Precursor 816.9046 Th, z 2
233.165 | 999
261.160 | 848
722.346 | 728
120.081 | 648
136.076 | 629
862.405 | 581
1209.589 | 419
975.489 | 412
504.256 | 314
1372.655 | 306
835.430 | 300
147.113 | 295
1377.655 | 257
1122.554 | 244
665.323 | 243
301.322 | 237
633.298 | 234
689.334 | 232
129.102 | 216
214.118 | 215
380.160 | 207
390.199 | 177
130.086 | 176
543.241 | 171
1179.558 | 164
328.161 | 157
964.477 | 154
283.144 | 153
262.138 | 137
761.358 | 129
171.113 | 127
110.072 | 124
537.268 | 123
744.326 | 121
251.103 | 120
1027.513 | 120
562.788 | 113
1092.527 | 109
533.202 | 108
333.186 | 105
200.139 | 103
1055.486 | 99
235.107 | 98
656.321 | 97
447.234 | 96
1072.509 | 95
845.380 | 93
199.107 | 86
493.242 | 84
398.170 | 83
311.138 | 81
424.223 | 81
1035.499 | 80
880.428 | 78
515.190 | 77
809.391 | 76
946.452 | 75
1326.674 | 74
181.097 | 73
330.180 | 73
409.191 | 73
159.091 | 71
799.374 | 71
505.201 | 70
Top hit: IFYSFLTQEGNWK 0.99
Chemical formula: C79H109N17O21 | Mass error: -2.3 ppm | Share of listed intensity explained: 59%
Identified fragments: 120.08 = imm(F), 129.10 = y1-H2O, 130.09 = y1-NH3, 136.08 = imm(Y), 147.11 = y1, 159.09 = imm(W), 233.17 = a2, 235.11 = internal-SF, 251.10 = internal-YS, 261.16 = b2, 283.14 = internal-FY-CO, 311.14 = internal-FY, 380.16 = internal-FYS-H2O, 398.17 = internal-FYS, 424.22 = b3, 447.23 = y3, 493.24 = b4-H2O, 504.26 = y4, 633.30 = y5, 744.33 = y6-NH3, 761.36 = y6, 845.38 = y7-NH3, 862.41 = y7, 975.49 = y8, 1122.55 = y9, 1209.59 = y10, 1372.66 = y11
Looks chimeric with: GSDCGIVNVNIPTSGAEIGGAFGGEK [z=3] - 390.20 = y4, 533.20 = b6, 537.27 = y5, 665.32 = y7, 722.35 = y8, 835.43 = y9, 964.48 = y10, 1072.51 = b11, 1092.53 = y12, 1179.56 = y13, 1377.66 = y15

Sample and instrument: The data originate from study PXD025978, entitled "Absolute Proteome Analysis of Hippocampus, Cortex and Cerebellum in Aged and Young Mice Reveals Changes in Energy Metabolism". Biological source: Mus musculus. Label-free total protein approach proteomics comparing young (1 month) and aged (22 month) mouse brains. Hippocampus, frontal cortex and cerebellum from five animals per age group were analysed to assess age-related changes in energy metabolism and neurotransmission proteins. Conditions of this sample: strain: C57BL/10J; extract: SDS lysate, MED FASP LysC and trypsin digest. The protein sample was treated with trypsin for digestion. MS/MS on Q Exactive HF, fragmentation by HCD.